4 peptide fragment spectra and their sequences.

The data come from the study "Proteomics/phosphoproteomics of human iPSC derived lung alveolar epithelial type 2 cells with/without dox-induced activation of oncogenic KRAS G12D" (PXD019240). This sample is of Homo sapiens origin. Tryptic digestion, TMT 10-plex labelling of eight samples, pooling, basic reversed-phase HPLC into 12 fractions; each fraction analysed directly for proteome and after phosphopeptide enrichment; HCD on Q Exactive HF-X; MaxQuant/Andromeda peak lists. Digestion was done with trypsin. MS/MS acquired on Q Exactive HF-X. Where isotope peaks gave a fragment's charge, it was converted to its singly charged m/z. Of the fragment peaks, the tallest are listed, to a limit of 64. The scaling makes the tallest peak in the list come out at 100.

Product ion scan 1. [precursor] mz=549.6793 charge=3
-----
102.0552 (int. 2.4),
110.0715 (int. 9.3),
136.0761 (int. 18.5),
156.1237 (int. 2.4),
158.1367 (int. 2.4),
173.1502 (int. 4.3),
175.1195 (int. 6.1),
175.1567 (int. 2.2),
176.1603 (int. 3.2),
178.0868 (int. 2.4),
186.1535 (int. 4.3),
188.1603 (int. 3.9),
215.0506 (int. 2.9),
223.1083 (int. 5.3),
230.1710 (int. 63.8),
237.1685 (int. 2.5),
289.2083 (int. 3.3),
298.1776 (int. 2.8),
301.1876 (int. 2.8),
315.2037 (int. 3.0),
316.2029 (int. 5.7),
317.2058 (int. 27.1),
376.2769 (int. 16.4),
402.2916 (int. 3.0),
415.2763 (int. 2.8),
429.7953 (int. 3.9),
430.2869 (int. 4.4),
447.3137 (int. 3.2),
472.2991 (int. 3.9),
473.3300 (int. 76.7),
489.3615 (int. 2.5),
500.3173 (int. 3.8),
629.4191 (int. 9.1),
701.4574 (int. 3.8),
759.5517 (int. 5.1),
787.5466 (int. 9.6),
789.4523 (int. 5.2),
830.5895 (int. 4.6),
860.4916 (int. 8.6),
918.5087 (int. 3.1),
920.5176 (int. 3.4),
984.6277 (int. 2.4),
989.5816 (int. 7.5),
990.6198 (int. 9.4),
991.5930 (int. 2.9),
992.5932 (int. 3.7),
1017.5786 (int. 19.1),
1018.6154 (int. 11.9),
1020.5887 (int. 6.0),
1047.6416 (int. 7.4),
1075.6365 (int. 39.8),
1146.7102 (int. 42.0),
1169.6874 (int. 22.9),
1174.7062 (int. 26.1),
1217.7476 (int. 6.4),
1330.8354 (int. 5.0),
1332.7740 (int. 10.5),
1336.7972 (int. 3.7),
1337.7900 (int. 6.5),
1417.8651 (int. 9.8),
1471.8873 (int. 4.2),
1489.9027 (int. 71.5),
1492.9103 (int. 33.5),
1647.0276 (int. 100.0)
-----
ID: (+229.16)-SLK(+229.16)AC(+57.02)GVPK(+229.16)
Confidence: 99%
Runners-up: nothing close
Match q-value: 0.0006; Source protein: Sialate O-acetylesterase (SIAE, Q9HAT2); Protein's organism: Homo sapiens; Neutral mass: 1646.016 Da; Stretches of unproven order: none
Fragment assignments:
-----
102.0552 (int. 2.4) ?,
110.0715 (int. 9.3) ?,
136.0761 (int. 18.5) ?,
156.1237 (int. 2.4) ?,
158.1367 (int. 2.4) ?,
173.1502 (int. 4.3) ?,
175.1195 (int. 6.1) ?,
175.1567 (int. 2.2) ?,
176.1603 (int. 3.2) ?,
178.0868 (int. 2.4) ?,
186.1535 (int. 4.3) ?,
188.1603 (int. 3.9) ?,
215.0506 (int. 2.9) ?,
223.1083 (int. 5.3) ?,
230.1710 (int. 63.8) whole tag,
237.1685 (int. 2.5) y2^2,
289.2083 (int. 3.3) a1,
298.1776 (int. 2.8) ?,
301.1876 (int. 2.8) ?,
315.2037 (int. 3.0) ?,
316.2029 (int. 5.7) ?,
317.2058 (int. 27.1) b1,
376.2769 (int. 16.4) y1,
402.2916 (int. 3.0) a2,
415.2763 (int. 2.8) ?,
429.7953 (int. 3.9) b4^2,
430.2869 (int. 4.4) b2,
447.3137 (int. 3.2) ?,
472.2991 (int. 3.9) ?,
473.3300 (int. 76.7) y2,
489.3615 (int. 2.5) ?,
500.3173 (int. 3.8) ?,
629.4191 (int. 9.1) y4,
701.4574 (int. 3.8) ?,
759.5517 (int. 5.1) a3,
787.5466 (int. 9.6) b3,
789.4523 (int. 5.2) y5,
830.5895 (int. 4.6) ?,
860.4916 (int. 8.6) y6,
918.5087 (int. 3.1) ?,
920.5176 (int. 3.4) ?,
984.6277 (int. 2.4) ?,
989.5816 (int. 7.5) ?,
990.6198 (int. 9.4) a5,
991.5930 (int. 2.9) ?,
992.5932 (int. 3.7) ?,
1017.5786 (int. 19.1) ?,
1018.6154 (int. 11.9) b5,
1020.5887 (int. 6.0) ?,
1047.6416 (int. 7.4) a6,
1075.6365 (int. 39.8) b6,
1146.7102 (int. 42.0) a7,
1169.6874 (int. 22.9) ?,
1174.7062 (int. 26.1) b7,
1217.7476 (int. 6.4) y7,
1330.8354 (int. 5.0) y8,
1332.7740 (int. 10.5) ?,
1336.7972 (int. 3.7) ?,
1337.7900 (int. 6.5) ?,
1417.8651 (int. 9.8) ?,
1471.8873 (int. 4.2) ?,
1489.9027 (int. 71.5) ?,
1492.9103 (int. 33.5) ?,
1647.0276 (int. 100.0) p
-----

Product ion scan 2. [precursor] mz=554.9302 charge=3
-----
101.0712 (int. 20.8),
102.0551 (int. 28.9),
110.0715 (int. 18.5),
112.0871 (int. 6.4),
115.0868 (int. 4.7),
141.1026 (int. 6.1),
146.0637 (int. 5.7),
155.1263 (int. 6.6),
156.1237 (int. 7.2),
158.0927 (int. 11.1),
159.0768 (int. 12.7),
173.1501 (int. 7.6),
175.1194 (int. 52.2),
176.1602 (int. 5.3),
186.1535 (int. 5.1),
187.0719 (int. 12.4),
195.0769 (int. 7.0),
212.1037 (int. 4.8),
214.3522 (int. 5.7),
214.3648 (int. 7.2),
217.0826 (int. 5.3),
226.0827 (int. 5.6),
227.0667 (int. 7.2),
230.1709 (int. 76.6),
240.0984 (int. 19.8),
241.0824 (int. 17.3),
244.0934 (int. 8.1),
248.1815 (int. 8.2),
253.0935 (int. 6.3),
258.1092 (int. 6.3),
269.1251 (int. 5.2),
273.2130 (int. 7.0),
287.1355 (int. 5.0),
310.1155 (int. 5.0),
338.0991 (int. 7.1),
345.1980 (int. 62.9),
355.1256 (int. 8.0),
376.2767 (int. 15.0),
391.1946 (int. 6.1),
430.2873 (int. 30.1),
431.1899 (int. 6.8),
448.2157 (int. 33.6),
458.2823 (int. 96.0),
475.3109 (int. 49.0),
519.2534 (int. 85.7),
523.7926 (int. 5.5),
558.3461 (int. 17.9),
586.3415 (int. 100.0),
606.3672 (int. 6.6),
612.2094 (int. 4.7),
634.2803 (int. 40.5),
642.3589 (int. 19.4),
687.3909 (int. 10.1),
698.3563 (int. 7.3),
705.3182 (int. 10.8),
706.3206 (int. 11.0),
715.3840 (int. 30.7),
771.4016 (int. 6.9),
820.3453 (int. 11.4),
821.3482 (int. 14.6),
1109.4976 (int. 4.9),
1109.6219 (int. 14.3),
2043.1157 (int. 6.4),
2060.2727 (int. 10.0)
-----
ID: (+229.16)-DLQEQDADAGSER
Confidence: 99%
Runners-up: nothing close
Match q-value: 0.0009; Source protein: Putative ATP-dependent RNA helicase DHX57 (DHX57, Q6P158); Protein's organism: Homo sapiens; Neutral mass: 1661.769 Da; Stretches of unproven order: S11-E12
Fragment assignments:
-----
101.0712 (int. 20.8) imm Q,
102.0551 (int. 28.9) imm E,
110.0715 (int. 18.5) ?,
112.0871 (int. 6.4) imm R-17,
115.0868 (int. 4.7) ?,
141.1026 (int. 6.1) ?,
146.0637 (int. 5.7) ?,
155.1263 (int. 6.6) ?,
156.1237 (int. 7.2) ?,
158.0927 (int. 11.1) y1-17,
159.0768 (int. 12.7) int DA-28,
173.1501 (int. 7.6) ?,
175.1194 (int. 52.2) y1,
176.1602 (int. 5.3) ?,
186.1535 (int. 5.1) ?,
187.0719 (int. 12.4) int DA,
195.0769 (int. 7.0) ?,
212.1037 (int. 4.8) ?,
214.3522 (int. 5.7) ?,
214.3648 (int. 7.2) ?,
217.0826 (int. 5.3) int SE,
226.0827 (int. 5.6) ?,
227.0667 (int. 7.2) ?,
230.1709 (int. 76.6) whole tag,
240.0984 (int. 19.8) int QE-18,
241.0824 (int. 17.3) ?,
244.0934 (int. 8.1) int QD,
248.1815 (int. 8.2) ?,
253.0935 (int. 6.3) ?,
258.1092 (int. 6.3) int QE,
269.1251 (int. 5.2) ?,
273.2130 (int. 7.0) ?,
287.1355 (int. 5.0) y2-17,
310.1155 (int. 5.0) ?,
338.0991 (int. 7.1) ?,
345.1980 (int. 62.9) b1,
355.1256 (int. 8.0) ?,
376.2767 (int. 15.0) ?,
391.1946 (int. 6.1) y3,
430.2873 (int. 30.1) a2,
431.1899 (int. 6.8) y4-17,
448.2157 (int. 33.6) y4,
458.2823 (int. 96.0) b2,
475.3109 (int. 49.0) ?,
519.2534 (int. 85.7) y5,
523.7926 (int. 5.5) ?,
558.3461 (int. 17.9) a3,
586.3415 (int. 100.0) b3,
606.3672 (int. 6.6) ?,
612.2094 (int. 4.7) ?,
634.2803 (int. 40.5) y6,
642.3589 (int. 19.4) ?,
687.3909 (int. 10.1) a4,
698.3563 (int. 7.3) b4-17,
705.3182 (int. 10.8) y7,
706.3206 (int. 11.0) ?,
715.3840 (int. 30.7) b4,
771.4016 (int. 6.9) ?,
820.3453 (int. 11.4) y8,
821.3482 (int. 14.6) ?,
1109.4976 (int. 4.9) ?,
1109.6219 (int. 14.3) ?,
2043.1157 (int. 6.4) ?,
2060.2727 (int. 10.0) ?
-----

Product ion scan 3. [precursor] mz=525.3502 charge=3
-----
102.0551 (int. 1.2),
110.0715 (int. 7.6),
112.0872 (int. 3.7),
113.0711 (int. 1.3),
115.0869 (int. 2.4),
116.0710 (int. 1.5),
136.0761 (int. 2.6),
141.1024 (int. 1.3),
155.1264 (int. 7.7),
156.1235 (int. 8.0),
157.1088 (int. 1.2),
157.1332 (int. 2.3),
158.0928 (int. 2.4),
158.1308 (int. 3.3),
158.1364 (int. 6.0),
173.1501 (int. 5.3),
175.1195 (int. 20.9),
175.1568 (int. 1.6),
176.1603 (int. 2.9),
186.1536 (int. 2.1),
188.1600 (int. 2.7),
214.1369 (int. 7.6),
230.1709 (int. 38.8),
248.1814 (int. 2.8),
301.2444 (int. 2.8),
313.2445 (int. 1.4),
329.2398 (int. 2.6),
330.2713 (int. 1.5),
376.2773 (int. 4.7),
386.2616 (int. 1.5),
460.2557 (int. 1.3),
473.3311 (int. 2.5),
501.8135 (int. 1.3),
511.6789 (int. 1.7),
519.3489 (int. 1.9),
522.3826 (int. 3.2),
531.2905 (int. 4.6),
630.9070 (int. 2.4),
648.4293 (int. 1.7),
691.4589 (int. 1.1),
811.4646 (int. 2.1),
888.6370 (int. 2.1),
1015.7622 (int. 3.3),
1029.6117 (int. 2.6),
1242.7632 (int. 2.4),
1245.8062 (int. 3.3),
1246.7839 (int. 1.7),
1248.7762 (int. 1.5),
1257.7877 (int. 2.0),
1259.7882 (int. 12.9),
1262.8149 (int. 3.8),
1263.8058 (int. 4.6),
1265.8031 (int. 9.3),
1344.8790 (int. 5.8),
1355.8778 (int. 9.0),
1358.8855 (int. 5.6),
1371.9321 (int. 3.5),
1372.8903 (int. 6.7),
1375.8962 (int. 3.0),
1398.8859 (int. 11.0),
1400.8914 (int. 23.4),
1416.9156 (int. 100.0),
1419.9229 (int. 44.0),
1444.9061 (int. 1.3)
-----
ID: (+229.16)-VK(+229.16)K(+229.16)PTGTR
Confidence: 90%
Runners-up: nothing close
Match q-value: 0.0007; Source protein: RNA-binding protein 28 (RBM28, Q9NW13); Protein's organism: Homo sapiens; Neutral mass: 1573.029 Da; Stretches of unproven order: P4-T7
Fragment assignments:
-----
102.0551 (int. 1.2) ?,
110.0715 (int. 7.6) ?,
112.0872 (int. 3.7) imm R-17,
113.0711 (int. 1.3) ?,
115.0869 (int. 2.4) ?,
116.0710 (int. 1.5) ?,
136.0761 (int. 2.6) ?,
141.1024 (int. 1.3) ?,
155.1264 (int. 7.7) ?,
156.1235 (int. 8.0) ?,
157.1088 (int. 1.2) y1-18,
157.1332 (int. 2.3) ?,
158.0928 (int. 2.4) y1-17,
158.1308 (int. 3.3) ?,
158.1364 (int. 6.0) ?,
173.1501 (int. 5.3) ?,
175.1195 (int. 20.9) y1,
175.1568 (int. 1.6) ?,
176.1603 (int. 2.9) ?,
186.1536 (int. 2.1) ?,
188.1600 (int. 2.7) ?,
214.1369 (int. 7.6) ?,
230.1709 (int. 38.8) whole tag,
248.1814 (int. 2.8) ?,
301.2444 (int. 2.8) a1,
313.2445 (int. 1.4) ?,
329.2398 (int. 2.6) b1,
330.2713 (int. 1.5) ?,
376.2773 (int. 4.7) ?,
386.2616 (int. 1.5) ?,
460.2557 (int. 1.3) ?,
473.3311 (int. 2.5) ?,
501.8135 (int. 1.3) ?,
511.6789 (int. 1.7) ?,
519.3489 (int. 1.9) p-18^3,
522.3826 (int. 3.2) b3^2,
531.2905 (int. 4.6) y5,
630.9070 (int. 2.4) ?,
648.4293 (int. 1.7) ?,
691.4589 (int. 1.1) b7-18^2,
811.4646 (int. 2.1) ?,
888.6370 (int. 2.1) ?,
1015.7622 (int. 3.3) a3,
1029.6117 (int. 2.6) ?,
1242.7632 (int. 2.4) ?,
1245.8062 (int. 3.3) y7,
1246.7839 (int. 1.7) ?,
1248.7762 (int. 1.5) ?,
1257.7877 (int. 2.0) ?,
1259.7882 (int. 12.9) ?,
1262.8149 (int. 3.8) ?,
1263.8058 (int. 4.6) ?,
1265.8031 (int. 9.3) ?,
1344.8790 (int. 5.8) ?,
1355.8778 (int. 9.0) ?,
1358.8855 (int. 5.6) ?,
1371.9321 (int. 3.5) ?,
1372.8903 (int. 6.7) ?,
1375.8962 (int. 3.0) ?,
1398.8859 (int. 11.0) ?,
1400.8914 (int. 23.4) ?,
1416.9156 (int. 100.0) ?,
1419.9229 (int. 44.0) ?,
1444.9061 (int. 1.3) ?
-----

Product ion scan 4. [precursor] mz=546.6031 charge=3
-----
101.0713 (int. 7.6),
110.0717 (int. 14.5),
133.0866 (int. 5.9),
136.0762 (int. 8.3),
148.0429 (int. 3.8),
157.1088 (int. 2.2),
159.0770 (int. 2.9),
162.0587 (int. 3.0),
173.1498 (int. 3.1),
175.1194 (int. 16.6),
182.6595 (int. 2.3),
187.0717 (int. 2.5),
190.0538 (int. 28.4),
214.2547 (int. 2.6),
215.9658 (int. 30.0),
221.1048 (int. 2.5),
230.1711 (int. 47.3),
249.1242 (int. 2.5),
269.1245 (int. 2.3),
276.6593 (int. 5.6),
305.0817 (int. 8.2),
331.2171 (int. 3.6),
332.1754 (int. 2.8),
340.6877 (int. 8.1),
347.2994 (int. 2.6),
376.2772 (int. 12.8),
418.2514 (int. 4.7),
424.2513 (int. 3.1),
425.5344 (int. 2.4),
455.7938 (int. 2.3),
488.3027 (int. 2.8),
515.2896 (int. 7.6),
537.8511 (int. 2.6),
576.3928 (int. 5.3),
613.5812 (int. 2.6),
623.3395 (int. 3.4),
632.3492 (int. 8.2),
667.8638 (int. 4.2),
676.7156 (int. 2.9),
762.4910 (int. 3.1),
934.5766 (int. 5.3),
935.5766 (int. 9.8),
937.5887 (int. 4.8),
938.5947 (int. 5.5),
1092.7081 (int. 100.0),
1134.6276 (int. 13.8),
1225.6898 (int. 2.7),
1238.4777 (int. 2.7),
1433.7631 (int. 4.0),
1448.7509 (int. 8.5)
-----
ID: (+42.01)-M(+15.99)DAQC(+57.02)SAK(+229.16)VNAR
Confidence: 90%
Runners-up: nothing close
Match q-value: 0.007; Source protein: Choline-phosphate cytidylyltransferase A (PCYT1A, P49585); Protein's organism: Homo sapiens; Neutral mass: 1636.787 Da; Stretches of unproven order: A3-Q4, C5-A11
Fragment assignments:
-----
101.0713 (int. 7.6) imm Q,
110.0717 (int. 14.5) ?,
133.0866 (int. 5.9) ?,
136.0762 (int. 8.3) ?,
148.0429 (int. 3.8) ?,
157.1088 (int. 2.2) y1-18,
159.0770 (int. 2.9) ?,
162.0587 (int. 3.0) a1,
173.1498 (int. 3.1) ?,
175.1194 (int. 16.6) y1,
182.6595 (int. 2.3) ?,
187.0717 (int. 2.5) ?,
190.0538 (int. 28.4) b1,
214.2547 (int. 2.6) ?,
215.9658 (int. 30.0) ?,
221.1048 (int. 2.5) ?,
230.1711 (int. 47.3) whole tag,
249.1242 (int. 2.5) ?,
269.1245 (int. 2.3) ?,
276.6593 (int. 5.6) ?,
305.0817 (int. 8.2) b2,
331.2171 (int. 3.6) ?,
332.1754 (int. 2.8) ?,
340.6877 (int. 8.1) ?,
347.2994 (int. 2.6) ?,
376.2772 (int. 12.8) ?,
418.2514 (int. 4.7) ?,
424.2513 (int. 3.1) ?,
425.5344 (int. 2.4) ?,
455.7938 (int. 2.3) ?,
488.3027 (int. 2.8) ?,
515.2896 (int. 7.6) ?,
537.8511 (int. 2.6) ?,
576.3928 (int. 5.3) ?,
613.5812 (int. 2.6) ?,
623.3395 (int. 3.4) y9-17^2,
632.3492 (int. 8.2) ?,
667.8638 (int. 4.2) ?,
676.7156 (int. 2.9) ?,
762.4910 (int. 3.1) ?,
934.5766 (int. 5.3) ?,
935.5766 (int. 9.8) ?,
937.5887 (int. 4.8) ?,
938.5947 (int. 5.5) ?,
1092.7081 (int. 100.0) ?,
1134.6276 (int. 13.8) y8,
1225.6898 (int. 2.7) ?,
1238.4777 (int. 2.7) ?,
1433.7631 (int. 4.0) ?,
1448.7509 (int. 8.5) y11
-----